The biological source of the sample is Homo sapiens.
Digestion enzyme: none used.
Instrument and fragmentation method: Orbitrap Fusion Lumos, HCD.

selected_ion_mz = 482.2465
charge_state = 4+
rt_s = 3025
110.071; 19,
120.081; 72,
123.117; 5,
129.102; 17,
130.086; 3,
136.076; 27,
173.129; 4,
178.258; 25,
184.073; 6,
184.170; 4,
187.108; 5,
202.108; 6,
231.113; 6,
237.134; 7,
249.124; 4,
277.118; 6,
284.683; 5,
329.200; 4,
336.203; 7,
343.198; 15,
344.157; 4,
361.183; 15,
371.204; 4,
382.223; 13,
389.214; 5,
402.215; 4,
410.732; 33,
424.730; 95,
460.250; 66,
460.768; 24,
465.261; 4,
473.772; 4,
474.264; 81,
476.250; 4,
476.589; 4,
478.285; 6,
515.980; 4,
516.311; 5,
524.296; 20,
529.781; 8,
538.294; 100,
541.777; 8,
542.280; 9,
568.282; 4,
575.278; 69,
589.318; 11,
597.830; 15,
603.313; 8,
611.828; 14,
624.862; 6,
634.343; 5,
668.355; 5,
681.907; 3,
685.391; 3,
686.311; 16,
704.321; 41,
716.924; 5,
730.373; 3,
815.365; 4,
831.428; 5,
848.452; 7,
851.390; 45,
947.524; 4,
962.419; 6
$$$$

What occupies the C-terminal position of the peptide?
That is alanine (A).

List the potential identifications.
RPRGFAYVQFEDVRDA
Probability: 0.99

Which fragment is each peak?
120.081: F immonium
136.076: Y immonium
237.134: b2-NH3
249.124: internal FE-CO
277.118: internal FE
343.198: b6++
344.157: y3-NH3
361.183: y3
371.204: internal DVR
424.730: b7++
460.250: y4
465.261: b8-H2O++
474.264: b8++
529.781: b9-NH3++
538.294: b9++
575.278: y5
603.313: b10-NH3++
611.828: b10++
685.391: b6
686.311: y6-H2O
704.321: y6
831.428: b7-NH3
848.452: b7
851.390: y7
947.524: b8
962.419: y8-NH3

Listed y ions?
y3, y4, y5, y6 and y7.

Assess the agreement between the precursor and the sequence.
The theoretical value, m/z 482.2459, yields a relative error of +1.3 ppm.

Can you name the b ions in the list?
b6, b7, b8, b9 and b10.

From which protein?
Serine/arginine-rich splicing factor 10 (SRSF10, O75494), residues 49 to 64; the same sequence is also encoded elsewhere (other genes: 1).